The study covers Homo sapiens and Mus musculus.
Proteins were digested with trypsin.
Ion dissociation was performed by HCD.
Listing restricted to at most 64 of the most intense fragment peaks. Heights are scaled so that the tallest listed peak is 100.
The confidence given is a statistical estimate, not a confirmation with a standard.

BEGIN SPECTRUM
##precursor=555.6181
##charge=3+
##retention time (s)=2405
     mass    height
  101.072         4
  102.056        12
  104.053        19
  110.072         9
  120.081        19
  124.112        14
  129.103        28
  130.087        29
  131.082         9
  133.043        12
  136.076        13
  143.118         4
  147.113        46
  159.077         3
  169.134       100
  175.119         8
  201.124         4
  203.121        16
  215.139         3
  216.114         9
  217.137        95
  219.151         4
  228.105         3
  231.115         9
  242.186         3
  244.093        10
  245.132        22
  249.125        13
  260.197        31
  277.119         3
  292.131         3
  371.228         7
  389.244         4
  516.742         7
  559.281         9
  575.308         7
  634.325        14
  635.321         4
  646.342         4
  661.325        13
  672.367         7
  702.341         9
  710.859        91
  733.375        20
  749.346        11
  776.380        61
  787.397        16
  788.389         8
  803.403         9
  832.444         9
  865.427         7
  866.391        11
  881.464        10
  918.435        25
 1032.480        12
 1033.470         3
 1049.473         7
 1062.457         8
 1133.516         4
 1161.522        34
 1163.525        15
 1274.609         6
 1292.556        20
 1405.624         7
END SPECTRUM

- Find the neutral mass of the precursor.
  A neutral mass of 1663.832 Da follows from (m/z − 1.00728) × 3.

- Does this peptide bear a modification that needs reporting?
  No modification to report.

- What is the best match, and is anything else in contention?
  IMVSRSEIDMNEIK (99%)

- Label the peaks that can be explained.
  102.056 is imm. E, 104.053 is imm. M, 129.103 is y1-H2O, 130.087 is y1-NH3, 147.113 is y1, 203.121 is int. MV-CO, 217.137 is a2, 231.115 is int. MV, 242.186 is y2-H2O, 244.093 is int. NE, 245.132 is b2, 260.197 is y2, 371.228 is y3-H2O, 389.244 is y3, 634.325 is y5, 661.325 is y11(2+), 702.341 is y12-NH3(2+), 710.859 is y12(2+), 749.346 is y6, 776.380 is y13(2+), 803.403 is b7

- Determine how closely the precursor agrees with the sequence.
  By calculation the m/z is 555.6164, which means an error of +3.1 ppm.

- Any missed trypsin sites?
  1; cleavage was missed after R5.

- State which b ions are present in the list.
  b2 and b7.

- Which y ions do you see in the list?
  y1, y2, y3, y5, y6, y11, y12 and y13.